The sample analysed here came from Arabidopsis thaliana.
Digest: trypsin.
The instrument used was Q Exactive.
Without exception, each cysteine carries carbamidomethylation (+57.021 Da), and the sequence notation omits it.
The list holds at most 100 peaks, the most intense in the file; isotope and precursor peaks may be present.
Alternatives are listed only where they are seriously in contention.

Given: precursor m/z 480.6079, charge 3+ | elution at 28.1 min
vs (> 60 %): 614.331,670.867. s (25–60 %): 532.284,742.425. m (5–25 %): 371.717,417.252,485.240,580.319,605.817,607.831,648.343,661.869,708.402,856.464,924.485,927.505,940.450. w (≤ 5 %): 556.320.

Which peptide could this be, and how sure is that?
1. VLFRTDKYEIR (99%)

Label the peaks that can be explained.
417.252 = y3, 580.319 = y4, 708.402 = y5, 924.485 = y7, 614.331 = y9^2, 670.867 = y10^2, 532.284 = y8-17^2, 605.817 = y9-17^2, 661.869 = y10-18^2

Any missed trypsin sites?
The peptide has 2, after R4 and K7.

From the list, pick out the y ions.
y3, y4, y5, y7, y9 and y10.